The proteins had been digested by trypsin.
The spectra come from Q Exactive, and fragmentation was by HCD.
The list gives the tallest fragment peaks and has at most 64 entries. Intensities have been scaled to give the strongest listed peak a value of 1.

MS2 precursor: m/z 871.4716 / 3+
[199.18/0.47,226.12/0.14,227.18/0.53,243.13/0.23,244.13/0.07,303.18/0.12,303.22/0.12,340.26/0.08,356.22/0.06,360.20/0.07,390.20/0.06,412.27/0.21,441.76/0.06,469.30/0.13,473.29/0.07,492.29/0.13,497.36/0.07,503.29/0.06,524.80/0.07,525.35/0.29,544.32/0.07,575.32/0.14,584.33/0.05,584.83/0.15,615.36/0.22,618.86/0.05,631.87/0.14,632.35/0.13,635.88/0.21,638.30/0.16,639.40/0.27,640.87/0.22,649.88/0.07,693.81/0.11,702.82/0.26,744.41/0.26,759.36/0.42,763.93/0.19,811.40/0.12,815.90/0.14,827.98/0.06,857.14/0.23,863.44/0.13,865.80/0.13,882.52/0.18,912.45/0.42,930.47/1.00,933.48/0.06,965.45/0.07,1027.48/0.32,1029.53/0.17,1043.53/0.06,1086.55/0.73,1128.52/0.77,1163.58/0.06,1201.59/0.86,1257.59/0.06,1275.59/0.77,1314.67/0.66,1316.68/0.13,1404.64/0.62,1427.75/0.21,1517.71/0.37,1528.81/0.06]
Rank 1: [Carbamidomethyl]-RVVINKDTTTIIDGVGEEAAIQGR [moderate]
Ions assigned:
[199.18/0.47 (II-CO internal),226.12/0.14 (unknown),227.18/0.53 (II internal),243.13/0.23 (unknown),244.13/0.07 (KD internal),303.18/0.12 (unknown),303.22/0.12 (unknown),340.26/0.08 (unknown),356.22/0.06 (unknown),360.20/0.07 (y3),390.20/0.06 (unknown),412.27/0.21 (b3),441.76/0.06 (b7²⁺),469.30/0.13 (unknown),473.29/0.07 (y4),492.29/0.13 (b8²⁺),497.36/0.07 (a4),503.29/0.06 (unknown),524.80/0.07 (unknown),525.35/0.29 (b4),544.32/0.07 (y5),575.32/0.14 (unknown),584.33/0.05 (b10-H2O²⁺),584.83/0.15 (b10-NH3²⁺),615.36/0.22 (y6),618.86/0.05 (unknown),631.87/0.14 (unknown),632.35/0.13 (unknown),635.88/0.21 (unknown),638.30/0.16 (unknown),639.40/0.27 (b5),640.87/0.22 (b11-H2O²⁺),649.88/0.07 (b11²⁺),693.81/0.11 (unknown),702.82/0.26 (unknown),744.41/0.26 (y7),759.36/0.42 (unknown),763.93/0.19 (b13²⁺),811.40/0.12 (unknown),815.90/0.14 (unknown),827.98/0.06 (unknown),857.14/0.23 (unknown),863.44/0.13 (unknown),865.80/0.13 (precursor-NH3³⁺),882.52/0.18 (b7),912.45/0.42 (y9-H2O),930.47/1.00 (y9),933.48/0.06 (unknown),965.45/0.07 (unknown),1027.48/0.32 (unknown),1029.53/0.17 (y10),1043.53/0.06 (unknown),1086.55/0.73 (y11),1128.52/0.77 (unknown),1163.58/0.06 (unknown),1201.59/0.86 (y12),1257.59/0.06 (unknown),1275.59/0.77 (unknown),1314.67/0.66 (y13),1316.68/0.13 (unknown),1404.64/0.62 (unknown),1427.75/0.21 (y14),1517.71/0.37 (unknown),1528.81/0.06 (y15)]